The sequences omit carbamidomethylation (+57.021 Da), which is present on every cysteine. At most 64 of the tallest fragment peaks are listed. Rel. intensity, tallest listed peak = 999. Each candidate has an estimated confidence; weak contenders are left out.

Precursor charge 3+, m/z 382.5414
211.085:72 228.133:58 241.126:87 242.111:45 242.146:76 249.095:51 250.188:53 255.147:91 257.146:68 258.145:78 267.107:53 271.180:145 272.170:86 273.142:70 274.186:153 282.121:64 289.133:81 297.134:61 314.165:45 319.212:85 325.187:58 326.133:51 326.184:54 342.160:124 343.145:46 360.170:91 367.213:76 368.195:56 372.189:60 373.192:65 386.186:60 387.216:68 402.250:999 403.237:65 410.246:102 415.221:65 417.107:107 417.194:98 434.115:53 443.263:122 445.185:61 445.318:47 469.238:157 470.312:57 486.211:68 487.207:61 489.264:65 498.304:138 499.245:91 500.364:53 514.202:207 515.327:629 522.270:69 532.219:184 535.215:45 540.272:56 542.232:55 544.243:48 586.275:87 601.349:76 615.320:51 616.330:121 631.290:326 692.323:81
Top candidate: CKAGDVIQVR, 99%
Formula: C47H84N16O15S
Mass error: +0.1 ppm
Matched intensity: 47%
Backbone bonds with an ion: 7 of 9
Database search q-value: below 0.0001
Organism: Caulobacter vibrioides
Neutral mass: 1144.602 Da
Fragment ions:
228.133,internal-QV
274.186,y2
289.133,b2
342.160,b3-H2O
343.145,b3-NH3
360.170,b3
372.189,internal-KAGD
402.250,y3
417.194,b4
498.304,y4-NH3
514.202,b5-H2O
515.327,y4
532.219,b5
631.290,b6

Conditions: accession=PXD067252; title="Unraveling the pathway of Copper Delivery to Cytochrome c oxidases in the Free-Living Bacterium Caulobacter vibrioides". organism=Caulobacter vibrioides NA1000. Conditions of this sample: strain: NA1000; material: whole cells. Proteolysis: trypsin. Mass spectrometer: timsTOF Pro.